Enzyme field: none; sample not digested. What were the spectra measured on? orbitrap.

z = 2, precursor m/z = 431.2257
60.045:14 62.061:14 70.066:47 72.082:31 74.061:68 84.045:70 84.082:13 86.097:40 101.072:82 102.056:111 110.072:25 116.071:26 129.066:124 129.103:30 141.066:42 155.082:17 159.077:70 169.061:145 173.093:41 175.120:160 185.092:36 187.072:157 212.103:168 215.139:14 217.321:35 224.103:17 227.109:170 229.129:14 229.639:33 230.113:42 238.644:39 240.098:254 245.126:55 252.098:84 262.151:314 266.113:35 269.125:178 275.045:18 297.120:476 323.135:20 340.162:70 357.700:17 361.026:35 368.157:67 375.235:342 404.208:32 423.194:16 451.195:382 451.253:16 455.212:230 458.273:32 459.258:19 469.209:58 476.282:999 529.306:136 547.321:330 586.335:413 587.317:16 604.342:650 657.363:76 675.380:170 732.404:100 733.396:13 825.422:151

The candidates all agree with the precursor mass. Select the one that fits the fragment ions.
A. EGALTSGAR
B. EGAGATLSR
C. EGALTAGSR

Pick B, EGAGATLSR. Ion types: b and y; matched: 5 for A, 10 for B and 6 for C.

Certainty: very strong
Annotated peaks: 476.28 (y4+), 604.34 (y6+), 297.12 (b4-H2O+), 586.34 (y6-H2O+), 375.24 (y3+), 547.32 (y5+), 262.15 (y2+), 240.10 (b3-H2O+), 675.38 (y7+), 175.12 (y1+), 187.07 (b2+), 169.06 (b2-H2O+), 529.31 (y5-H2O+), 129.07 (int. GA), 102.06 (a1+), 732.40 (y8+), 101.07 (int. GA-CO), 657.36 (y7-H2O+), 159.08 (a2+), 84.05 (imm E-H2O), 74.06 (imm T), 368.16 (b5-H2O+), 469.21 (b6-H2O+), 245.13 (y2-NH3+), 230.11 (a3+), 173.09 (int. AT), 86.10 (imm L/I), 238.64 (y4++), 229.64 (y4-H2O++), 458.27 (y4-H2O+), 459.26 (y4-NH3+), 155.08 (int. AT-H2O), 357.70 (y8-H2O++), 587.32 (y6-NH3+), 60.05 (imm S), 215.14 (int. TL)